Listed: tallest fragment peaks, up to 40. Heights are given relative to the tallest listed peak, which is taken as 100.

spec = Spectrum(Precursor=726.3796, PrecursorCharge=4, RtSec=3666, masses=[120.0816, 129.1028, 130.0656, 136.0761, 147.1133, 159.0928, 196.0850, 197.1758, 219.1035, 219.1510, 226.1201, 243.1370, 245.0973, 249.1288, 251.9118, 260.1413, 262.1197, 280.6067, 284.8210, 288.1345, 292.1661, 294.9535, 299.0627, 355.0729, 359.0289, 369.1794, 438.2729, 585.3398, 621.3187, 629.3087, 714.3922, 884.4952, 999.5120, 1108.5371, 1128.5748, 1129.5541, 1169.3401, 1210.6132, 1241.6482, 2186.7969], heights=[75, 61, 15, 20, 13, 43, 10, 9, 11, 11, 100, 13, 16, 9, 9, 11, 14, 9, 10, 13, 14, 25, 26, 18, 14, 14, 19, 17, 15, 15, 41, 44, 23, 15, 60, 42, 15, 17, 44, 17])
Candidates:
- GSVFNTWKPM[Oxidation]WVVLLEDGIEFYKK (90%)
Modified residues: oxidation on M10 | Formula: C139H204N30O36S | Monoisotopic mass: 2901.4775 Da | Bonds covered: 8 of 23 | Organism: Homo sapiens | Observed mass: 2901.489 Da | Order not shown by the fragments: G1-L14, G18-I19, Y22-K23
Fragment assignments: 120.08 imm F; 129.10 y1-H2O; 136.08 imm Y; 147.11 y1; 159.09 imm W; 226.12 b3-H2O; 243.14 LE internal; 245.10 PM[Oxidation] internal; 260.14 TW-CO internal; 262.12 FN internal; 288.13 TW internal; 292.17 YK internal; 438.27 y3; 585.34 y4; 621.32 y10(2+); 714.39 y5; 884.50 y7; 999.51 y8; 1128.57 y9; 1241.65 y10

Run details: The sample derives from Homo sapiens. Proteins were cut into peptides with trypsin. Fragment ions were generated by HCD.